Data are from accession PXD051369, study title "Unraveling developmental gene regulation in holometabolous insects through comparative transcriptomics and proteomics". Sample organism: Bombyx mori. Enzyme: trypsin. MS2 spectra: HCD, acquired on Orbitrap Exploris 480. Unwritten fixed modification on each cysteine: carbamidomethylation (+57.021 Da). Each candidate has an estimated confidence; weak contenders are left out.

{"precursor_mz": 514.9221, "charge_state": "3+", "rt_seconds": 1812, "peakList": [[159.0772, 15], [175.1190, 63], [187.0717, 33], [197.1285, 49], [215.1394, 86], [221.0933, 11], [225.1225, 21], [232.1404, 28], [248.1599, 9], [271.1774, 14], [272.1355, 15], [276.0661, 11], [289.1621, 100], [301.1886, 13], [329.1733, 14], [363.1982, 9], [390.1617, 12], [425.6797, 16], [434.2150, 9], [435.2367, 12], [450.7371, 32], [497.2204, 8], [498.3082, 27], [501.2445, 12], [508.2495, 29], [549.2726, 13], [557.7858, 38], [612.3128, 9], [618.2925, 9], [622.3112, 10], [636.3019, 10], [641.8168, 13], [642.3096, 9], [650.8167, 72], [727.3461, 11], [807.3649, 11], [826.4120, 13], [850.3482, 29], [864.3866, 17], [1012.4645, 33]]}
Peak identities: 159.0772: int(GE-CO) | 175.1190: y1 | 187.0717: int(GE) | 215.1394: a2 | 225.1225: b2-H2O | 272.1355: y2-NH3 | 289.1621: y2 | 329.1733: y5++ | 434.2150: y11+++ | 450.7371: y7++ | 501.2445: y4 | 508.2495: y8++ | 549.2726: y9-NH3++ | 557.7858: y9++ | 622.3112: y10++ | 641.8168: y11-H2O++ | 642.3096: y11-NH3++ | 650.8167: y11++
Candidate: ELGEVDKDRPN[+0.9840]NR - 95%
PTMs: deamidation on N11; Formula: C62H103N21O25; Backbone bonds with an ion: 9 of 12; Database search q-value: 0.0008; From protein: Regucalcin (101745878, A0A8R2APY2); Protein positions: 95-107; Taxon: Bombyx mori; Residues the ladder does not order: E1-L2, K7-D8, P10-N11